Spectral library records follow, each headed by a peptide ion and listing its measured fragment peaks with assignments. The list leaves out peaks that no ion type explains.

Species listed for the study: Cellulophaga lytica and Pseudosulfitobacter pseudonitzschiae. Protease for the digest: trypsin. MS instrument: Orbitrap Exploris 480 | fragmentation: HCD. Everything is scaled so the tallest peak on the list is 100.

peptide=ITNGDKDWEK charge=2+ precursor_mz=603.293
129.102, int 100.0 [y1-H2O]
147.113, int 75.0 [y1]
546.752, int 68.6 [y9^2]
991.451, int 45.0 [y8]
130.086, int 34.4 [y1-NH3]
496.227, int 29.4 [y8^2]
187.144, int 29.3 [a2]
1092.505, int 26.6 [y9]
215.140, int 24.5 [b2]
462.235, int 19.8 [y3]
744.344, int 19.0 [b7]
877.412, int 18.7 [y7]
537.748, int 15.6 [y9-H2O^2]
974.418, int 11.8 [y8-NH3]
276.156, int 11.3 [y2]
538.232, int 8.9 [y9-NH3^2]
102.055, int 8.6 [E immonium]
705.353, int 8.1 [y5]
258.145, int 8.1 [y2-H2O]
Conf.: very strong